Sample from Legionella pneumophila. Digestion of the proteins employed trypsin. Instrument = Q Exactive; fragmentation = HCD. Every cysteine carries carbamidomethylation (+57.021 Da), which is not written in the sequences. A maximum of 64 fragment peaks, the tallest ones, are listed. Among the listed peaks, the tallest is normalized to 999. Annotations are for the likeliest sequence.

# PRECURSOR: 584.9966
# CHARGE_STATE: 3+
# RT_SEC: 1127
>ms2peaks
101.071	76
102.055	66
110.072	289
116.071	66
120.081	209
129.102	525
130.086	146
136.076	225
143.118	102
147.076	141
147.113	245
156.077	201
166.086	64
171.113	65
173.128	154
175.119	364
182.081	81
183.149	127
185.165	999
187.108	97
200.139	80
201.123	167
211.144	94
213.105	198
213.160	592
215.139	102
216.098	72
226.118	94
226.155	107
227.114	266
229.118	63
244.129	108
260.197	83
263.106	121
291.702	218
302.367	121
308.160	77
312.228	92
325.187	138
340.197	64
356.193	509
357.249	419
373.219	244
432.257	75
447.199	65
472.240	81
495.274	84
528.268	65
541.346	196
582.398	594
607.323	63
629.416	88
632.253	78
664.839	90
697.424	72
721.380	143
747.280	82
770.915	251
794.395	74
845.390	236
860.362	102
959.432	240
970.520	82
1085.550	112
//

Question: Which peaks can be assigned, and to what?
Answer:
* 147.113 = y1
* 260.197 = y2
* 357.249 = y3
* 582.398 = y5
* 291.702 = y5(2+)
* 697.424 = y6
* 970.520 = y9
* 1085.550 = y10
* 607.323 = y11(2+)
* 664.839 = y12(2+)
* 721.380 = y13(2+)
* 770.915 = y14(2+)
* 213.160 = b2
* 312.228 = b3
* 129.102 = y1-18
* 130.086 = y1-17
* 185.165 = a2
* 472.240 = internal LDKD

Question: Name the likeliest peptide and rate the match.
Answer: LVVLDKDASDDPKPIK
Estimated confidence: 0.99